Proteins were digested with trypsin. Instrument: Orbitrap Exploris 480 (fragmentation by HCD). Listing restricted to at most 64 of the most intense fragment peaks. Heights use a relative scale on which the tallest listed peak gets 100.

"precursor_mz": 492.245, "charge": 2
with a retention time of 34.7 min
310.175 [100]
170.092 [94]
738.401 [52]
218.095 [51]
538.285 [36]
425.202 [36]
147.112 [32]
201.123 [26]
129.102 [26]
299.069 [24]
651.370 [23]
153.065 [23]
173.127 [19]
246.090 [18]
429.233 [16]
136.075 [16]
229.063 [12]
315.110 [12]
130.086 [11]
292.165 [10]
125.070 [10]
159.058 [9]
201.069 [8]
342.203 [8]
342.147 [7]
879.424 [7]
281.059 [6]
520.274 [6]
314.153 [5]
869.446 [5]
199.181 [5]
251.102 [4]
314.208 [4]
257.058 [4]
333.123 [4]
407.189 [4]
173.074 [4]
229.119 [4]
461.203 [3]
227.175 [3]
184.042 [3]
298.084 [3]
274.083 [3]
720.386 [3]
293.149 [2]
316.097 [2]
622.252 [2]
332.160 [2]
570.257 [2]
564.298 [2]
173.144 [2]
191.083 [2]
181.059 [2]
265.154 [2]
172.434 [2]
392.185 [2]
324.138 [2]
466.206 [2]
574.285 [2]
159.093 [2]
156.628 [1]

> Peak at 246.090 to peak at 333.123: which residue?
The residue matching the gap of 87.033 is serine (S), residue mass 87.032.

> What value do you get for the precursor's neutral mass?
982.475 Da, which is the difference m/z − 1.00728 multiplied by 2.

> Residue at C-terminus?
The residue is lysine (K).

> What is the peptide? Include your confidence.
NMSILDYK
Confidence: high, 99%

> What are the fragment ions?
129.102 y1-18, 130.086 y1-17, 136.075 imm. Y, 147.112 y1, 173.127 internal SI-28, 199.181 internal IL-28, 201.123 internal SI, 218.095 a2, 227.175 internal IL, 229.063 b2-17, 229.119 internal LD, 246.090 b2, 292.165 y2-18, 293.149 y2-17, 310.175 y2, 314.153 internal MSI-18, 314.208 internal SIL, 315.110 b3-18, 316.097 b3-17, 332.160 internal MSI, 333.123 b3, 342.203 internal ILD, 407.189 y3-18, 425.202 y3, 429.233 internal SILD, 520.274 y4-18, 538.285 y4, 651.370 y5, 720.386 y6-18, 738.401 y6, 869.446 y7

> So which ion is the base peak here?
The m/z 310.175 peak is y2, meaning the last 2 residues (YK), charge 1+.

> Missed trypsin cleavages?
No.

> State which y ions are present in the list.
y1, y2, y3, y4, y5, y6 and y7.